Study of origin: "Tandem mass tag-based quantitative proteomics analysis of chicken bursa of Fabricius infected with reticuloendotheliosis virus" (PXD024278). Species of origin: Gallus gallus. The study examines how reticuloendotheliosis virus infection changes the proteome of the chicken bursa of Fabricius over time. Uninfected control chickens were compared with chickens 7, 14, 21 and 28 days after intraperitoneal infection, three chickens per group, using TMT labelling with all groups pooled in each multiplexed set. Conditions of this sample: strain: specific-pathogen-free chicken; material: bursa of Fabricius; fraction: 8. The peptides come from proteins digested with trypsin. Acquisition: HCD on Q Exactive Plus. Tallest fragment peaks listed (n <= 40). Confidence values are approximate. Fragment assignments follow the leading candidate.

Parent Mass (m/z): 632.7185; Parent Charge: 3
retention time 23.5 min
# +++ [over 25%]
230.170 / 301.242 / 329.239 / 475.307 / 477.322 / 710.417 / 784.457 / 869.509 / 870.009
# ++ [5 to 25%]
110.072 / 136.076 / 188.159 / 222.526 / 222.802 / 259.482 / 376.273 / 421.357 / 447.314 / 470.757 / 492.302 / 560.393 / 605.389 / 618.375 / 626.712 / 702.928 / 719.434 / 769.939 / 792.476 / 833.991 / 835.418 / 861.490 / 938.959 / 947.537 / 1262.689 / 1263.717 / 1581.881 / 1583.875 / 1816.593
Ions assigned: 376.273: y_1+ +K[TMT6plex] | 477.322: y_2+ +T | 475.307: y_4++ +K[TMT6plex]D | 702.928: y_8++ | 784.457: y_9++ +Y | 329.239: b_1+ +[TMT6plex]-V | 492.302: b_2+ +Y | 605.389: b_3+ +I | 719.434: b_4+ +N | 947.537: b_6+ +LD | 710.417: b_8++ +K[TMT6plex]D | 301.242: a_1+ | 626.712: parent-H2O+++ | 136.076: Y immonium | 230.170: cleaved tag
Peptide: [TMT6plex]-VYINLDK[TMT6plex]DTK[TMT6plex]
Estimated probability: 99%
Monoisotopic mass: 1895.1336 Da
Precursor mass error: +0.0 ppm
Matched intensity: 56%
Bond coverage: 7 of 9
From protein: NADH dehydrogenase [ubiquinone] iron-sulfur protein 6, mitochondrial (NDUFS6, A0A8V0XV78)
Residues: 103-112
Organism: Gallus gallus
Neutral mass: 1895.134 Da
Residues the ladder does not order: L5-D6, K7-D8